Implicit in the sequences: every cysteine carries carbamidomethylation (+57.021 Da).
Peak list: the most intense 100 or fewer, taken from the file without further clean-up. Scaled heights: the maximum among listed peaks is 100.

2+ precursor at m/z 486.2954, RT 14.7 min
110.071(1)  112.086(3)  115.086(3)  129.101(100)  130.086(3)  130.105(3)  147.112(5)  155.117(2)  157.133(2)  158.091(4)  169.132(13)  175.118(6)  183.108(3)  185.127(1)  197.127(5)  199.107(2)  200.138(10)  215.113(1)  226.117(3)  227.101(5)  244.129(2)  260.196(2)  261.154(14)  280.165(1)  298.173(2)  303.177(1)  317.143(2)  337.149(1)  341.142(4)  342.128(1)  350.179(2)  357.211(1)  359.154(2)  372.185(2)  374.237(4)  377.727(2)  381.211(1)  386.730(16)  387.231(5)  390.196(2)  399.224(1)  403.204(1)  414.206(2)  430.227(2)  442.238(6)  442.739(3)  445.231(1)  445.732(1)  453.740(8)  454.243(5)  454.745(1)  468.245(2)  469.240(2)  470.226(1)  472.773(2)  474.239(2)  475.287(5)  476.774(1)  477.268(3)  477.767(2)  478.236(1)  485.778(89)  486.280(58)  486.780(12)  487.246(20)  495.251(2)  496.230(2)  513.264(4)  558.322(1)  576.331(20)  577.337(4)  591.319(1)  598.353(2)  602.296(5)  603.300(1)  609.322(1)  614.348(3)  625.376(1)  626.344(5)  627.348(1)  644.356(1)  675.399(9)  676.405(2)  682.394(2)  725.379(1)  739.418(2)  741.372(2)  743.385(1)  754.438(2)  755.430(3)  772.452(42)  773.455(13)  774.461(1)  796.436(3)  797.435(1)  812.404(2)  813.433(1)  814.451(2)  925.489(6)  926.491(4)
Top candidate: AKPVTTNLK 99%
PTMs: none
Matched intensity: 43%
Cleavages seen: 7 of 8
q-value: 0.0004
From protein: Ribosomal biogenesis factor (RBIS, Q8N0T1)
Position in protein: 29-37
Precursor neutral mass: 970.576 Da
Stretches of unproven order: A1-K2
Annotated peaks: y1-H2O (129.101) | y1-NH3 (130.086) | y1-H2O 13C (130.105) | y1 (147.112) | b2 (200.138) | y2 (260.196) | b3-NH3 (280.165) | int(PVT) (298.173) | int(TTN) (317.143) | y3-NH3 (357.211) | y3 (374.237) | y7-H2O 2+ (377.727) | y7 2+ (386.730) | y7 2+ 13C (387.231) | int(PVTT) (399.224) | int(TTNL) (430.227) | y4 (475.287) | int(PVTTN) (513.264) | y5-H2O (558.322) | y5 (576.331) | y5 13C (577.337) | b6 (598.353) | int(PVTTNL) (626.344) | int(PVTTNL) 13C (627.348) | y6 (675.399) | y6 13C (676.405) | y7-H2O (754.438) | y7-NH3 (755.430) | y7 (772.452) | y7 13C (773.455) | y7 13C2 (774.461)

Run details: Sample origin: Homo sapiens. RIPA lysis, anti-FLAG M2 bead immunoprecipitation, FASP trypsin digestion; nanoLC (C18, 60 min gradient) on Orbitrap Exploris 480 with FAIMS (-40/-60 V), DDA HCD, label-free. Sample conditions: strain: A549; material: cell lysate immunoprecipitate; extract: anti-FLAG immunoprecipitation. The sample was digested using trypsin. Spectra were acquired by HCD fragmentation; the instrument was Orbitrap Exploris 480.